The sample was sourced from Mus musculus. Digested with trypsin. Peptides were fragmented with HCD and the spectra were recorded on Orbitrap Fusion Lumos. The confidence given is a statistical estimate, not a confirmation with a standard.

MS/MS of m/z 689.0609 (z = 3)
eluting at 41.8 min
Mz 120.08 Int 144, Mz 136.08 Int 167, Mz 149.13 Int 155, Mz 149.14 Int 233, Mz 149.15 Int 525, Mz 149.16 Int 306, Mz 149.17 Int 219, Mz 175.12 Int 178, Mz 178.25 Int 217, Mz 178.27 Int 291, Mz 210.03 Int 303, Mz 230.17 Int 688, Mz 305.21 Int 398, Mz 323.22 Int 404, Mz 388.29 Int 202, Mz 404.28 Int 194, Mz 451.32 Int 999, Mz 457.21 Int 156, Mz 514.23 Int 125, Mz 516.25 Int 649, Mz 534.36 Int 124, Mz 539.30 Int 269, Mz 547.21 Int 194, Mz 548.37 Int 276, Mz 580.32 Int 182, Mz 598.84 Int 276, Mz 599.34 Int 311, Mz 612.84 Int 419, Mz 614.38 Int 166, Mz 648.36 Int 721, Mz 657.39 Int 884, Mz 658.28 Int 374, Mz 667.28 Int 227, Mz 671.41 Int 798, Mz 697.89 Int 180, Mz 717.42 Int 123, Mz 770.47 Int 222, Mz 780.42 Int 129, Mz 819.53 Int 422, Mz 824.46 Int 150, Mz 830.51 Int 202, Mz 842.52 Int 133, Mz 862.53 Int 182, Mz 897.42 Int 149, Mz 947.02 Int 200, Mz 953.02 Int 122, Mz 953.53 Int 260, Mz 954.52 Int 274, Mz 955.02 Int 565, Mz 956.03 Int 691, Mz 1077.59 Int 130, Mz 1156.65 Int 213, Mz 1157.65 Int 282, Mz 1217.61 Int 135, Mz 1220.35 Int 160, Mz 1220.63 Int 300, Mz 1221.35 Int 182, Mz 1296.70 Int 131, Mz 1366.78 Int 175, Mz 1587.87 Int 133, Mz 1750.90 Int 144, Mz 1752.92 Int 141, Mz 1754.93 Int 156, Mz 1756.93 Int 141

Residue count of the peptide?
It has 13 residues.

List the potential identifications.
[TMTpro]-SRVTQSNFAVGYK[TMTpro]
Match confidence: 99%

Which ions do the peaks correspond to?
mz,ion
120.08,F immonium
136.08,Y immonium
305.21,whole tag
451.32,y1
539.30,b7^2+
612.84,b8^2+
614.38,y2
648.36,b9^2+
671.41,y3
697.89,b10^2+
770.47,y4
1077.59,b7

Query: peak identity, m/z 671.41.
m/z 671.41 is y3: the last 3 residues (GYK), charge 1+.

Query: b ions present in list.
b7, b8, b9 and b10.

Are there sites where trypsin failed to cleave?
It contains 1, located after R2.